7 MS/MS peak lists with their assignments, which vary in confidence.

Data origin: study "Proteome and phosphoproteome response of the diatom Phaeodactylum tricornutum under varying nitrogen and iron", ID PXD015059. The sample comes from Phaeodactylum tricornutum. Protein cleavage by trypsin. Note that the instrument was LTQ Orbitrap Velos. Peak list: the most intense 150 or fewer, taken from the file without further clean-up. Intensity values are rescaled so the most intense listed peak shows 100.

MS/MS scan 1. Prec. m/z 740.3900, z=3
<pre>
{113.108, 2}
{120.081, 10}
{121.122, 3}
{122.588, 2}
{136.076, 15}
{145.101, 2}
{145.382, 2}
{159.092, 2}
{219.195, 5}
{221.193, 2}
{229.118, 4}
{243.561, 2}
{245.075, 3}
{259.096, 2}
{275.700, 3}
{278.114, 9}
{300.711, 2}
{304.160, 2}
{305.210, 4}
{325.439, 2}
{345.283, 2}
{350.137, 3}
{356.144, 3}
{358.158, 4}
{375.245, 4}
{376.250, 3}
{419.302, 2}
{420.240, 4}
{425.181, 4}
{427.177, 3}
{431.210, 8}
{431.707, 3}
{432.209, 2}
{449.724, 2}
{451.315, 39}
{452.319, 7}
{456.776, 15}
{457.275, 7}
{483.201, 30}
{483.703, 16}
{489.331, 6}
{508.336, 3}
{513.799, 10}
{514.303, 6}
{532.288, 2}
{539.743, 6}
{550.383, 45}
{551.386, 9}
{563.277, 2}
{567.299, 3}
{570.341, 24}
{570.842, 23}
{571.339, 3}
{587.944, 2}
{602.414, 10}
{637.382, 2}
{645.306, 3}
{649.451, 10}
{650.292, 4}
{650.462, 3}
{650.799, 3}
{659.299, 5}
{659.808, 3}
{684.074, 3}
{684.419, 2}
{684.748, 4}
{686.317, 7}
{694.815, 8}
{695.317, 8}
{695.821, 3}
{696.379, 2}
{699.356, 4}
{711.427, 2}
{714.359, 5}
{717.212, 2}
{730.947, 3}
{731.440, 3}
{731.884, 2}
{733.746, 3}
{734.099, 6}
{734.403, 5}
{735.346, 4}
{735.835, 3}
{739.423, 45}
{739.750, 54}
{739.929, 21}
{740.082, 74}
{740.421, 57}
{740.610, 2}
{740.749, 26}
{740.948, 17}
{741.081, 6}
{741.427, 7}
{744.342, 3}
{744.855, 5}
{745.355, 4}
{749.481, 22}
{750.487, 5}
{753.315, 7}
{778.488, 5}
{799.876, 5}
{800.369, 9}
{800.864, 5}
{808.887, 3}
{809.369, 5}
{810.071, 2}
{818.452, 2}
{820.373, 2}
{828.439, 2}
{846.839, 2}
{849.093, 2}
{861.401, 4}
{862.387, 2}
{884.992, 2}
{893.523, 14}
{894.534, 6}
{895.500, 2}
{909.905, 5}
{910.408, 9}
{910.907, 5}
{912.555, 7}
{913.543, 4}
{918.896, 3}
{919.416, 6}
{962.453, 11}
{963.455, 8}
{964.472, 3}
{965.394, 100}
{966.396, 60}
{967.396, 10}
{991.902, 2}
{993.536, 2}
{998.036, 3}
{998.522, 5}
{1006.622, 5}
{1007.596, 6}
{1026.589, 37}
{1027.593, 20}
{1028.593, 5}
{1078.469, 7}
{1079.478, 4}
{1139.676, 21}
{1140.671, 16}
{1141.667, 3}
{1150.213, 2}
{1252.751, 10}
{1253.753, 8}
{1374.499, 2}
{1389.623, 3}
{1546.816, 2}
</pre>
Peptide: [iTRAQ8plex]-AILFYNLLPDGNYDER as its M+2 isotope - high
Peak labels: reporter (113.11), reporter (121.12), immonium Y (136.08), y2 (304.16), whole tag (305.21), internal FYN (425.18), y8++ (483.20), y8++ iso1 (483.70), b2 (489.33), y9++ (539.74), b3 (602.41), b4 (749.48), b4 iso1 (750.49), y6 (753.32), b5 (912.56), y8 (965.39), y8 iso1 (966.40), y8 iso2 (967.40), b6 (1026.59), b6 iso1 (1027.59), b6 iso2 (1028.59), y9 (1078.47), y9 iso1 (1079.48), b7 (1139.68), b7 iso1 (1140.67), b7 iso2 (1141.67), b8 (1252.75), b8 iso1 (1253.75)

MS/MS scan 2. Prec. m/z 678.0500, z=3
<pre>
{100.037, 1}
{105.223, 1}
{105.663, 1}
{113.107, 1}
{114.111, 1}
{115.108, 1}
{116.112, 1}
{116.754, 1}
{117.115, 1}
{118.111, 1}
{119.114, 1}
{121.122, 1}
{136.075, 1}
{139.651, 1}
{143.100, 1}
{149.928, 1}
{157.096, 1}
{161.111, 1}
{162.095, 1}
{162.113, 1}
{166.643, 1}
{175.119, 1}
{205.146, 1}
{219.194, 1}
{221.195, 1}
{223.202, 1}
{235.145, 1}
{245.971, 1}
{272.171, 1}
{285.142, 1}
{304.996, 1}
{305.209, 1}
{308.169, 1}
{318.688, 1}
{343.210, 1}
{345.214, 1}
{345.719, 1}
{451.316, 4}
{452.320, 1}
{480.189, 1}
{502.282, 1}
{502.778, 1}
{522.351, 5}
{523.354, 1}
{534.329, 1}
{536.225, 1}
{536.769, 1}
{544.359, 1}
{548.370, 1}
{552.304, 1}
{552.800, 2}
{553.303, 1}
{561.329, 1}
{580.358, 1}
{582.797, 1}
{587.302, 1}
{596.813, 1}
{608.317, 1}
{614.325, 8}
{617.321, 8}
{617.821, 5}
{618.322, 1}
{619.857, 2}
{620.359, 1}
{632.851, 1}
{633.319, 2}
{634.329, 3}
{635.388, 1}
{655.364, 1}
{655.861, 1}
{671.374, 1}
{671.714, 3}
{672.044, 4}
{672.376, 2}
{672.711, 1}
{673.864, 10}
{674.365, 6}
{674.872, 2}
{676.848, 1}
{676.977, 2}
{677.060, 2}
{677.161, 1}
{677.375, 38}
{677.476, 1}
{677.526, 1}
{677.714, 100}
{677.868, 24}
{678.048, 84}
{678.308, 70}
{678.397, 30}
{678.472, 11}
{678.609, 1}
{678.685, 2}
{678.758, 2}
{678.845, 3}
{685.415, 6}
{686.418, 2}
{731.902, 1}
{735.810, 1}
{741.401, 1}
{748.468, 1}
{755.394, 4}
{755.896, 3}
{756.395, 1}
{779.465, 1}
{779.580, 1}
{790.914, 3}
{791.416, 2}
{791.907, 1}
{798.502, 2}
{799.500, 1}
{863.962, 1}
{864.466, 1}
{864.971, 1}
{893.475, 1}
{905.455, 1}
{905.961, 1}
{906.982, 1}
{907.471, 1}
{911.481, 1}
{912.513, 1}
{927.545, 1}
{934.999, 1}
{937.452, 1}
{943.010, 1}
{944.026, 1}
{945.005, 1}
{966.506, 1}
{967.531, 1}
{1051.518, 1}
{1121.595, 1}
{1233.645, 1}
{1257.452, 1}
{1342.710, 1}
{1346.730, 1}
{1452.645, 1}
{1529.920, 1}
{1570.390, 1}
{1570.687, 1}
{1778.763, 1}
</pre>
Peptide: [iTRAQ8plex]-RLDAENTELYAK[iTRAQ8plex] as its M+1 isotope - high
Peak labels: reporter (113.11), reporter (114.11), reporter (115.11), reporter (116.11), reporter (117.12), reporter (118.11), reporter (119.11), reporter (121.12), immonium Y (136.08), y3++ (343.21), b3++ (345.21), b3++ iso1 (345.72), y1 (451.32), y1 iso1 (452.32), b6++ (502.28), y2 (522.35), y2 iso1 (523.35), b7++ (552.80), b7++ iso1 (553.30), b8-H2O++ (608.32), b8++ (617.32), b8++ iso1 (617.82), b8++ iso2 (618.32), prec-H2O+++ (671.71), prec-NH3+++ (672.04), prec-NH3+++ iso1 (672.38), prec-NH3+++ iso2 (672.71), b9++ (673.86), b9++ iso1 (674.37), b9++ iso2 (674.87), prec+++ (677.71), prec+++ iso1 (678.05), y3 (685.42), y3 iso1 (686.42), b10++ (755.39), b10++ iso1 (755.90), b10++ iso2 (756.40), b11++ (790.91), b11++ iso1 (791.42), y4 (798.50), y4 iso1 (799.50), y5 (927.55), b8 (1233.65), y9 (1342.71), b9 (1346.73)

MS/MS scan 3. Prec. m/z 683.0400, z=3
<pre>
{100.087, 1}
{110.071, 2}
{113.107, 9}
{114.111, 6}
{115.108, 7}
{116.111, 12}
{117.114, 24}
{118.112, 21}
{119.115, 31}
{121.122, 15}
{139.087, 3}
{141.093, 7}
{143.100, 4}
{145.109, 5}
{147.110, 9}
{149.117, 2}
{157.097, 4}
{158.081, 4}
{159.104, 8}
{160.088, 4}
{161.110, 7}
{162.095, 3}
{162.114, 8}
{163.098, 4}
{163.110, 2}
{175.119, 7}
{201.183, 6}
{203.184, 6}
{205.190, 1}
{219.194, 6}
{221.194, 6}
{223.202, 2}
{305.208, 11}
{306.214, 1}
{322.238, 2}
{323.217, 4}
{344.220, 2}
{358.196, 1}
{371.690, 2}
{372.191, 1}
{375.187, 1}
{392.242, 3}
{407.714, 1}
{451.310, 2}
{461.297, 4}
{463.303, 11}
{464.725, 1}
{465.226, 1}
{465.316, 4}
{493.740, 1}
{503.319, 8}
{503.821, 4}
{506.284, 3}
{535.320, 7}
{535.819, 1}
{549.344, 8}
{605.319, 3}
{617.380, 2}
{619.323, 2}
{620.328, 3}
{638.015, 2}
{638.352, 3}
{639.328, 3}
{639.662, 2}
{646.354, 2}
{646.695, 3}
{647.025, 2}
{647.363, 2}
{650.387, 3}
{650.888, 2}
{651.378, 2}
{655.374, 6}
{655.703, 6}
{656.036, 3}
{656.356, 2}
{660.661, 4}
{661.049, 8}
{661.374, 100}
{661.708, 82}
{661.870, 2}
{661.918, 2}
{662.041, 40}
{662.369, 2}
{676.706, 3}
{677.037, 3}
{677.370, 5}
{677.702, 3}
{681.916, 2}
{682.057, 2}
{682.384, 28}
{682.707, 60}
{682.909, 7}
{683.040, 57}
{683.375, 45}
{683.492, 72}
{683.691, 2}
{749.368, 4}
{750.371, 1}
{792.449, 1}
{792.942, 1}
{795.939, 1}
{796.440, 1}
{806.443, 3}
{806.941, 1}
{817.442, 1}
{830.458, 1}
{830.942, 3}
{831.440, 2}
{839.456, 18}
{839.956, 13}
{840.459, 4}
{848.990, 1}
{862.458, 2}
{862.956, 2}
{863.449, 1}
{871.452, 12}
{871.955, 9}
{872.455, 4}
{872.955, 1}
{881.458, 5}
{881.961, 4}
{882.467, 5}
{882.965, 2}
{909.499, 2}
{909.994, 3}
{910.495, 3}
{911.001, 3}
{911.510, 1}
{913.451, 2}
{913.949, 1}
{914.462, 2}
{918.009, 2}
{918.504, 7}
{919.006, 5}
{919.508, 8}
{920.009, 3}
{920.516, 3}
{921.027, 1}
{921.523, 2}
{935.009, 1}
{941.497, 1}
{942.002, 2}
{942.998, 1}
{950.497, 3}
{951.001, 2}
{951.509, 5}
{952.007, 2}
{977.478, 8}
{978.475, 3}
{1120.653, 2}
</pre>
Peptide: [iTRAQ8plex]-SNNELDTTK[iTRAQ8plex]LM[Oxidation]R as its M+1 isotope - medium
Peak labels: reporter (113.11), reporter (114.11), reporter (115.11), reporter (116.11), reporter (117.11), reporter (118.11), reporter (119.12), reporter (121.12), y1 (175.12), b1 (392.24), y6-CH4SO++ (503.32), y6-CH4SO++ iso1 (503.82), b2 (506.28), y6++ (535.32), y6++ iso1 (535.82), b3 (620.33), prec-CH4SO+++ (661.37), prec-CH4SO+++ iso1 (661.71), prec-CH4SO+++ iso2 (662.04), prec-H2O+++ (676.71), prec-H2O+++ iso1 (677.04), prec-H2O+++ iso2 (677.37), prec-H2O+++ iso3 (677.70), prec+++ (682.71), prec+++ iso1 (683.04), prec+++ iso2 (683.38), b4 (749.37), b4 iso1 (750.37), b9++ (806.44), b9++ iso1 (806.94), b5 (862.46), b6 (977.48), b6 iso1 (978.48), y7-CH4SO (1120.65)

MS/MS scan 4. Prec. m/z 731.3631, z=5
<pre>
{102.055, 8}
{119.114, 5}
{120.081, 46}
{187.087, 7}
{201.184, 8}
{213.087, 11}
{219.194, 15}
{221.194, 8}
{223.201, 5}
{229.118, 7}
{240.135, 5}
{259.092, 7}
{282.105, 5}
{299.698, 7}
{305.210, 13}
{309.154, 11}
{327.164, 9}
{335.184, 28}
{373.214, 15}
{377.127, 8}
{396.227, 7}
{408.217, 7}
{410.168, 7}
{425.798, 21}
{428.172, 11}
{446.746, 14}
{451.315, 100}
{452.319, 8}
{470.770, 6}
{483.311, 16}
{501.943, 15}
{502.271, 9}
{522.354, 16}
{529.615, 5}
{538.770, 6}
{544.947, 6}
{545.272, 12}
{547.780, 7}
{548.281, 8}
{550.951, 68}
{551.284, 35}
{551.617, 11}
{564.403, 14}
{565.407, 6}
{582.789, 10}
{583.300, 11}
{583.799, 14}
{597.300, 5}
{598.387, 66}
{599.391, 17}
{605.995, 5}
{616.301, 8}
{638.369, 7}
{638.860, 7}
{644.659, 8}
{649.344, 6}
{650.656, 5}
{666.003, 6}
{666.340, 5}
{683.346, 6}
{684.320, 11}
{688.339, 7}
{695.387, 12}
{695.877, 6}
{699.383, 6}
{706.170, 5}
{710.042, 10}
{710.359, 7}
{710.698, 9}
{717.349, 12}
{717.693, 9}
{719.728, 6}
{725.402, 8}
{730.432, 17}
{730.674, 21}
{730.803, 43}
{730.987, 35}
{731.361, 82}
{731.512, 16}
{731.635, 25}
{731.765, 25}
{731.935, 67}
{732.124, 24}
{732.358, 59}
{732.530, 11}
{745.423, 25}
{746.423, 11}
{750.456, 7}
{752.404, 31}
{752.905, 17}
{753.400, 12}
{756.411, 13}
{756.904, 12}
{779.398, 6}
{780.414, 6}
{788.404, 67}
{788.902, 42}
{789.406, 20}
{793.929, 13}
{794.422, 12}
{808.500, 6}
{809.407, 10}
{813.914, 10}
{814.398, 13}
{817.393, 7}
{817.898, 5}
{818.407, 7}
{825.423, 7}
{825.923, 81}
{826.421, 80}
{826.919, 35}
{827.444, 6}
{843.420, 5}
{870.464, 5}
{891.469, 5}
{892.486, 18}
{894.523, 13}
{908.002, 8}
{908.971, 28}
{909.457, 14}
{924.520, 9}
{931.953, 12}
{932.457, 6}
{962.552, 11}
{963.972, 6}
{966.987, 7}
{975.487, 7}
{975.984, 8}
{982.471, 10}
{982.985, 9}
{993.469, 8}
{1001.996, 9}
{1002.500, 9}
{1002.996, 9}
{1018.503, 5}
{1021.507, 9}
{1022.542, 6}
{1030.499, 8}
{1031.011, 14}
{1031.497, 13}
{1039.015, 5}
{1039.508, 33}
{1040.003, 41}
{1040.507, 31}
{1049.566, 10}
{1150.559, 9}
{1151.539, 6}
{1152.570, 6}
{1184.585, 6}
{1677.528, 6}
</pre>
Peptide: [iTRAQ8plex]-K[iTRAQ8plex]IDYMNNM[Dioxidation]PDSQPAGTVEEFM[Oxidation]FK[iTRAQ8plex] - low; alternatively [iTRAQ8plex]-K[iTRAQ8plex]IDYM[Dioxidation]NNMPDSQPAGTVEEFM[Oxidation]FK[iTRAQ8plex] - low
Peak labels, assuming the first: immonium E (102.06), reporter (119.11), internal PD (213.09), internal ID (229.12), internal EE (259.09), y2++ (299.70), whole tag (305.21), internal PAGT (327.16), y3++ (373.21), b2++ (425.80), y4++ (446.75), y1 (451.32), y1 iso1 (452.32), b3++ (483.31), y5-H2O++ (502.27), y2 (598.39), y2 iso1 (599.39), prec^5 (731.36), y3 (745.42), y3 iso1 (746.42), y11-H2O++ (779.40), y11++ (788.40), y11++ iso1 (788.90), y11++ iso2 (789.41), b8++ (825.92), b8++ iso1 (826.42), b8++ iso2 (826.92), y12-H2O++ (843.42), y4 (892.49), b10++ (931.95), b10++ iso1 (932.46), b11-NH3++ (966.99), b11++ (975.49), b11++ iso1 (975.98), y15-NH3++ (993.47), y15++ (1002.00), y15++ iso1 (1002.50), y15++ iso2 (1003.00), b12-H2O++ (1030.50), b12-NH3++ (1031.01), b12++ (1039.51), b12++ iso1 (1040.00), b12++ iso2 (1040.51), y6 (1150.56)

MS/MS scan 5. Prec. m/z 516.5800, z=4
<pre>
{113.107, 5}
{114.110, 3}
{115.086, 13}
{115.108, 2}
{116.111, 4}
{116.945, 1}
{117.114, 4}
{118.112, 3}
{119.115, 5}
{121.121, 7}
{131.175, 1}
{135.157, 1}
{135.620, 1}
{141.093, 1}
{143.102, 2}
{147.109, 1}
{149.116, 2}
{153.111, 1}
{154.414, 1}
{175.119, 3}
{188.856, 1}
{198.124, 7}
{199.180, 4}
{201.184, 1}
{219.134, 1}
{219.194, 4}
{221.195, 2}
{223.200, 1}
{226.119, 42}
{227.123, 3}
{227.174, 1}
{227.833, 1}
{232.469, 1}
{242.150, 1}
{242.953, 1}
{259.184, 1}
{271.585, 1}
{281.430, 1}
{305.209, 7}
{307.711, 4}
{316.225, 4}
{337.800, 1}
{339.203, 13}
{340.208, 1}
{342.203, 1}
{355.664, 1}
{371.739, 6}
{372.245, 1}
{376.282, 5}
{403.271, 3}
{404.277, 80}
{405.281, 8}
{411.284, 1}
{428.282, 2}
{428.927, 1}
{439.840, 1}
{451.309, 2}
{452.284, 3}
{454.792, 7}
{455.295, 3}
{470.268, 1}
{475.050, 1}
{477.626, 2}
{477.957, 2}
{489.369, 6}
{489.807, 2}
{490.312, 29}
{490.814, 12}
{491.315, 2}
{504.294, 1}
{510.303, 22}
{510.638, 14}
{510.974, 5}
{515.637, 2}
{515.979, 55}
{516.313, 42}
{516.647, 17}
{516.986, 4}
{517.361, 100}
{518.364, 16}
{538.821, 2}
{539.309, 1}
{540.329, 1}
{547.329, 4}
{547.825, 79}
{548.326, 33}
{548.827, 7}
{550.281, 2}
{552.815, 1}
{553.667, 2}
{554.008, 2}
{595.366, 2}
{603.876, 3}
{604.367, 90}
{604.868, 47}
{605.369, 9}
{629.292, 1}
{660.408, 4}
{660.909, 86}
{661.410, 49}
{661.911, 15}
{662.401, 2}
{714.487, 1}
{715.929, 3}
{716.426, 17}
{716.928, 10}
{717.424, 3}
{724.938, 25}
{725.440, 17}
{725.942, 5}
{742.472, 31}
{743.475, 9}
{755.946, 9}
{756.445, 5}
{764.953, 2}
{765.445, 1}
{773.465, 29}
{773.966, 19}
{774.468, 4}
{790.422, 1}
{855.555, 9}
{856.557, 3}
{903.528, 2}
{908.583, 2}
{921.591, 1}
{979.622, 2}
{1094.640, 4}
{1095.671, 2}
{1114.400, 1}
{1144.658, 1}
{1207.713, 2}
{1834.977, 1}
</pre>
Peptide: [iTRAQ8plex]-VLPQLIDASTLK[iTRAQ8plex]R as its M+1 isotope - high
Peak labels: reporter (113.11), reporter (114.11), reporter (115.11), reporter (116.11), reporter (117.11), reporter (118.11), reporter (119.12), reporter (121.12), y1 (175.12), internal PQ-CO (198.12), internal LI-CO (199.18), internal PQ (226.12), internal PQ iso1 (227.12), internal LI (227.17), internal QL (242.15), whole tag (305.21), internal LPQ (339.20), internal LPQ iso1 (340.21), internal LID (342.20), a1 (376.28), b1 (404.28), b1 iso1 (405.28), y4++ (411.28), internal LPQL (452.28), y5++ (454.79), y5++ iso1 (455.30), a2 (489.37), y6++ (490.31), y6++ iso1 (490.81), y6++ iso2 (491.32), y7-H2O++ (538.82), y7-NH3++ (539.31), y7++ (547.83), y7++ iso1 (548.33), y7++ iso2 (548.83), y12+++ (553.67), y8-H2O++ (595.37), y8++ (604.37), y8++ iso1 (604.87), y8++ iso2 (605.37), y9++ (660.91), y9++ iso1 (661.41), y9++ iso2 (661.91), y10-H2O++ (715.93), y10-NH3++ (716.43), y10-NH3++ iso1 (716.93), y10-NH3++ iso2 (717.42), y10++ (724.94), y10++ iso1 (725.44), y10++ iso2 (725.94), b4 (742.47), b4 iso1 (743.48), y11-NH3++ (764.95), y11++ (773.47), y11++ iso1 (773.97), y11++ iso2 (774.47), b5 (855.56), b5 iso1 (856.56), y5 (908.58), y6 (979.62), y7 (1094.64), y8 (1207.71)

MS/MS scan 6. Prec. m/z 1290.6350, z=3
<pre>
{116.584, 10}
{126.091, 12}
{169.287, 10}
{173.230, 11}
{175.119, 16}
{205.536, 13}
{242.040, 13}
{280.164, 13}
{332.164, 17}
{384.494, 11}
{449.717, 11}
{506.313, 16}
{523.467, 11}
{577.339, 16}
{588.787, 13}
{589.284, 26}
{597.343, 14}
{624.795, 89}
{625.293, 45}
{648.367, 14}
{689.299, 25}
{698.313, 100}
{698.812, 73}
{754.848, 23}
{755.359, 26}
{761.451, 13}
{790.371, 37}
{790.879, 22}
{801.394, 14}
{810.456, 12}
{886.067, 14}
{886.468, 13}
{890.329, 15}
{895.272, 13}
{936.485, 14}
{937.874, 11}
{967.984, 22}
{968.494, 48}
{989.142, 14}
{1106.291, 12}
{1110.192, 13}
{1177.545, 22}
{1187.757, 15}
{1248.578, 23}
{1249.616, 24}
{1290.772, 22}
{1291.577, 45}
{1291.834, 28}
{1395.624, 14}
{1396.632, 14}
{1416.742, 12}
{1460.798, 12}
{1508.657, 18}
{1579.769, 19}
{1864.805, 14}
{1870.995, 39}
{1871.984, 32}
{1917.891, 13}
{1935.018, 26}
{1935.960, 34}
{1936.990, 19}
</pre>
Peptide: [iTRAQ8plex]-FYGEM[Dioxidation]TQAMLALATAPGSNNGTGLM[Oxidation]QTLAAFAIR - very low; alternatively [iTRAQ8plex]-FYGEMTQAM[Dioxidation]LALATAPGSNNGTGLM[Oxidation]QTLAAFAIR - very low; alternatively [iTRAQ8plex]-FYGEM[Dioxidation]TQAMLALATAP[Oxidation]GSNNGTGLMQTLAAFAIR - very low
Peak labels, assuming the first: y1 (175.12), y4 (506.31), y5 (577.34), b2-H2O (597.34), b4 (801.39), y19++ (967.98), y19++ iso1 (968.49), b9 (1395.62), b9 iso1 (1396.63), b11 (1579.77), b15 (1935.96)

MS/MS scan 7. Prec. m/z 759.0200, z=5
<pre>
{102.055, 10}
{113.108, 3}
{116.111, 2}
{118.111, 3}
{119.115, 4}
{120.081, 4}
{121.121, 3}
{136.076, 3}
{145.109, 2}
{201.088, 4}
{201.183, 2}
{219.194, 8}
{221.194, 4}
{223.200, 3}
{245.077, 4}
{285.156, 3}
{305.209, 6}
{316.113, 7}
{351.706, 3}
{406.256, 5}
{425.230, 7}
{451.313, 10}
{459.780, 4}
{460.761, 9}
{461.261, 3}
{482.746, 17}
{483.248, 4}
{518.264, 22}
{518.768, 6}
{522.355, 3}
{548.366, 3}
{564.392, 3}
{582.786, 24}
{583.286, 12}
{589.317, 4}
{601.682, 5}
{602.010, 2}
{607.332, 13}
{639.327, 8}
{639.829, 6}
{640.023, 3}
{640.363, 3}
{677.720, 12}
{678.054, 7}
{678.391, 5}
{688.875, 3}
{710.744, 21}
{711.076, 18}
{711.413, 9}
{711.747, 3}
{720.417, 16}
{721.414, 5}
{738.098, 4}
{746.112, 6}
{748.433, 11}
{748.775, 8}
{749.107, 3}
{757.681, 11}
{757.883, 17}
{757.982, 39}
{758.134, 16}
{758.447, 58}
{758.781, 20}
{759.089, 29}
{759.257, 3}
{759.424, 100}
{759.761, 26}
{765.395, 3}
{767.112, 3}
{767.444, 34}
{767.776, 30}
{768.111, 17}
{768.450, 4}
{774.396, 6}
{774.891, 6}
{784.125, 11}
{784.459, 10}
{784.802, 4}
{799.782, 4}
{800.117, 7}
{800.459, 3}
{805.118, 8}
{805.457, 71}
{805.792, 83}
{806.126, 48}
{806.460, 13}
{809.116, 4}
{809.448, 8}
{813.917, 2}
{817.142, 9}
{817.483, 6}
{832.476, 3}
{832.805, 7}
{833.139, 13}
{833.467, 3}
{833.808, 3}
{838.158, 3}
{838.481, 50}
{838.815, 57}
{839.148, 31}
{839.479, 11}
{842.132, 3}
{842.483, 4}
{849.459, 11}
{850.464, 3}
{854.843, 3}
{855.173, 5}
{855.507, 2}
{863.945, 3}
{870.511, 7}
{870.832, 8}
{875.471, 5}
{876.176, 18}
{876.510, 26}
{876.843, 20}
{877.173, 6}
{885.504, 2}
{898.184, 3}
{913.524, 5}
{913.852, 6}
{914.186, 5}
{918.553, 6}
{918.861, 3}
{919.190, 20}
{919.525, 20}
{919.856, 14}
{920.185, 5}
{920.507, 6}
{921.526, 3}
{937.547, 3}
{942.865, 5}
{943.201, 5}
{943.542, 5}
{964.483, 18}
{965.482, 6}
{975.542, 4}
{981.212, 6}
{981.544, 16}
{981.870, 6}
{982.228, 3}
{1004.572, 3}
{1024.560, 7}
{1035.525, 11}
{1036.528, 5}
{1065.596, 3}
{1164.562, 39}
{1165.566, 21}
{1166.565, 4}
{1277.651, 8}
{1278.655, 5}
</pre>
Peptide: [iTRAQ8plex]-TGGSLEDAELVNGIVIDK[iTRAQ8plex]EIAHPQM[Oxidation]PK[iTRAQ8plex] as its M+1 isotope - fairly high; alternatively [iTRAQ8plex]-TGGSLEDAELVN[Deamidated]GIVIDK[iTRAQ8plex]EIAHPQM[Oxidation]PK[iTRAQ8plex] - very low
Peak labels, assuming the first: immonium E (102.06), reporter (113.11), reporter (116.11), reporter (118.11), reporter (119.12), reporter (121.12), internal AE (201.09), internal ED (245.08), internal NGI (285.16), whole tag (305.21), internal EDA (316.11), b1 (406.26), y1 (451.31), y5++ (460.76), y5++ iso1 (461.26), y2 (548.37), b4-H2O (589.32), y10+++ (601.68), b4 (607.33), y11+++ (640.02), y11+++ iso1 (640.36), y12+++ (677.72), y12+++ iso1 (678.05), y12+++ iso2 (678.39), y13+++ (710.74), y13+++ iso1 (711.08), y13+++ iso2 (711.41), y13+++ iso3 (711.75), b5 (720.42), b5 iso1 (721.41), y14+++ (748.43), y15+++ (767.44), y15+++ iso1 (767.78), y15+++ iso2 (768.11), y15+++ iso3 (768.45), y16+++ (805.46), y16+++ iso1 (805.79), y16+++ iso2 (806.13), y16+++ iso3 (806.46), y17+++ (838.48), y17+++ iso1 (838.82), y17+++ iso2 (839.15), y17+++ iso3 (839.48), b6 (849.46), b6 iso1 (850.46), y18+++ (876.18), y18+++ iso1 (876.51), y18+++ iso2 (876.84), y18+++ iso3 (877.17), y19+++ (919.19), y19+++ iso1 (919.53), y19+++ iso2 (919.86), y19+++ iso3 (920.19), y5 (920.51), y20+++ (942.87), y20+++ iso1 (943.20), y20+++ iso2 (943.54), b7 (964.48), b7 iso1 (965.48), y21+++ (981.21), y21+++ iso1 (981.54), y21+++ iso2 (981.87), b8 (1035.53), b8 iso1 (1036.53), y13++ (1065.60), b9 (1164.56), b9 iso1 (1165.57), b9 iso2 (1166.57), b10 (1277.65), b10 iso1 (1278.66)